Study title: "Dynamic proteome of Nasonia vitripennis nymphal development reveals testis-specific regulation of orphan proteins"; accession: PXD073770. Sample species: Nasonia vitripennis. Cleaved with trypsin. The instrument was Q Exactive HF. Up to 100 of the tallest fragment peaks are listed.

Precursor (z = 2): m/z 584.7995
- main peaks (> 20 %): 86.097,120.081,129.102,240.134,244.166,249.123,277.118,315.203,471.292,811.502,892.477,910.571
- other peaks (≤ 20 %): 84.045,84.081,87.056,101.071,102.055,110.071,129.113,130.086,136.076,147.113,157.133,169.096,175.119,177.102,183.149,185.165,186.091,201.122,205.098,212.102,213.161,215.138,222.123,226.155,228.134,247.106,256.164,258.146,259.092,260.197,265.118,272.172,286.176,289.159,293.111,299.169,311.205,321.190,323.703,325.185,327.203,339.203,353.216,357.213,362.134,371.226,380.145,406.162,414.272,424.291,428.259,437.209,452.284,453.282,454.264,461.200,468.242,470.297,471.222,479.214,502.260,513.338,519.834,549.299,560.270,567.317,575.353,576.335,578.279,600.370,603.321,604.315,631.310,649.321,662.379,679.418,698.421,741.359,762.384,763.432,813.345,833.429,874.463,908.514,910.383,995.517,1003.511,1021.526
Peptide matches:
  FEEYSVVAPK 99%
Modifications: none; Molecular formula: C55H81N11O17; Mass error: +2.8 ppm; Explained intensity: 58%; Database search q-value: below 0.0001; Protein match: Strictosidine synthase conserved region domain-containing protein (100118395, A0A7M7G615); Observed mass: 1167.584 Da
Annotation:
147.11	y(1)
244.17	y(2)
315.20	y(3)
414.27	y(4)
513.34	y(5)
600.37	y(6)
763.43	y(7)
892.48	y(8)
1021.53	y(9)
277.12	b(2)
406.16	b(3)
129.10	y(1)-H2O
130.09	y(1)-NH3
226.16	y(2)-H2O
874.46	y(8)-H2O
1003.51	y(9)-H2O
502.26	y(9)-H2O²⁺
249.12	a(2)
169.10	int. AP
259.09	int. EE
265.12	int. EY-CO
286.18	int. SVV
293.11	int. EY
362.13	int. EYS-H2O
380.15	int. EYS
479.21	int. EYSV
84.05	Imm-E-H2O
84.08	Imm-K-NH3
102.06	Imm-E
120.08	Imm-F
136.08	Imm-Y
Another precursor seems to contribute: EKVLNLPNIK [z=2] - b(2) 258.15, y(2) 260.20, b(3) 357.21, b(4) 470.30, y(4) 471.29, y(6) 698.42, y(7) 811.50, b(8) 908.51, y(8) 910.57